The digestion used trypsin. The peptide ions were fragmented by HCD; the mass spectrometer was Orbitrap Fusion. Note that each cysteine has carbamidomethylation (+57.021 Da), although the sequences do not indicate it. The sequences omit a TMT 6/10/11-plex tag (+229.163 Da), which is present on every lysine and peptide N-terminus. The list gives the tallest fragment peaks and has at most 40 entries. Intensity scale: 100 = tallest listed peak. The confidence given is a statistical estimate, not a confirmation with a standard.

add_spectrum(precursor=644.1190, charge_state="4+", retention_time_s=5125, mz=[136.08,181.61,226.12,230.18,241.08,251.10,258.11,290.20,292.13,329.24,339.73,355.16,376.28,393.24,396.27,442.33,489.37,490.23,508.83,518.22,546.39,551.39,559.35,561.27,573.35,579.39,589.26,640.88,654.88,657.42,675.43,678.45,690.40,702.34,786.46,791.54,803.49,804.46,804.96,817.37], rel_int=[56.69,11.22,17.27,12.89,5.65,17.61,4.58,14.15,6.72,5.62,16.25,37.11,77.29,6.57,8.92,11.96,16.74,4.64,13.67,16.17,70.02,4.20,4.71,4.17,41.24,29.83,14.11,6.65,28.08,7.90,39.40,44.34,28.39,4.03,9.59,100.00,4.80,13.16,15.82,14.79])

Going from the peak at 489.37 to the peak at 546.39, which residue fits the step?
The interval measures 57.02 and matches glycine (G), residue mass 57.02.

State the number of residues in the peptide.
18 residues.

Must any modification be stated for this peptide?
None to report.

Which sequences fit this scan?
- VLHVIPQEYAIDYQEGIK (99%)

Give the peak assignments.
| m/z | ion |
|---|---|
| 376.28 | y1 |
| 489.37 | y2 |
| 546.39 | y3 |
| 675.43 | y4 |
| 803.49 | y5 |
| 329.24 | b1 |
| 442.33 | b2 |
| 579.39 | b3 |
| 290.20 | b3(2+) |
| 678.45 | b4 |
| 339.73 | b4(2+) |
| 791.54 | b5 |
| 396.27 | b5(2+) |
| 508.83 | b7(2+) |
| 573.35 | b8(2+) |
| 654.88 | b9(2+) |
| 690.40 | b10(2+) |
| 804.46 | b12(2+) |
| 657.42 | y4-H2O |
| 786.46 | y5-NH3 |
| 393.24 | y5-H2O(2+) |
| 551.39 | a3 |
| 226.12 | internal-PQ |
| 258.11 | internal-QE |
| 292.13 | internal-YQ |
| 136.08 | imm(Y) |
| 804.96 | b12(2+) isotope |